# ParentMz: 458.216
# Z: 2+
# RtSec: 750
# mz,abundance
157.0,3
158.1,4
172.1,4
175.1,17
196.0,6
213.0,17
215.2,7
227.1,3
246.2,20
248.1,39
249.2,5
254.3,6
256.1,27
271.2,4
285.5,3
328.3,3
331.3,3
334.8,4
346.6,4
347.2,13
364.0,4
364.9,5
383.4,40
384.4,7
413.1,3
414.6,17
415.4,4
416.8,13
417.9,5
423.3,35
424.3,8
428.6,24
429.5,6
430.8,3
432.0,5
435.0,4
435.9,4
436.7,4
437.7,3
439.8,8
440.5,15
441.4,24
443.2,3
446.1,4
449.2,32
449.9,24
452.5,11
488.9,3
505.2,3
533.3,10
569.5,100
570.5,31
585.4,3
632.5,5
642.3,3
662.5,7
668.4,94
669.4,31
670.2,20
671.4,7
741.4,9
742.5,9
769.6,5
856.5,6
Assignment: SC[+57.0215]VWHAR, very strong, 99%
Modified residues: carbamidomethylation on C2 | Elemental formula: C39H58N14O10S | Calculated mass: 914.4181 Da | Neutral mass: 914.417 Da | Stretches of unproven order: none
Labelled peaks:
157.0,y1-18
158.1,y1-17
175.1,y1
246.2,y2
248.1,b2
347.2,b3
383.4,y3
384.4,y3 iso1
414.6,y6(2+)
449.2,prec-18(2+)
533.3,b4
569.5,y4
570.5,y4 iso1
668.4,y5
669.4,y5 iso1
741.4,b6

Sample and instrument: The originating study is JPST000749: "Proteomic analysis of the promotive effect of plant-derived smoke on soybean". Sample details: organism: Glycine max (soybean). The protease here was trypsin. The experiment used LTQ Orbitrap as its mass spectrometer. Fragment masses are of low resolution, good to about 0.5 m/z.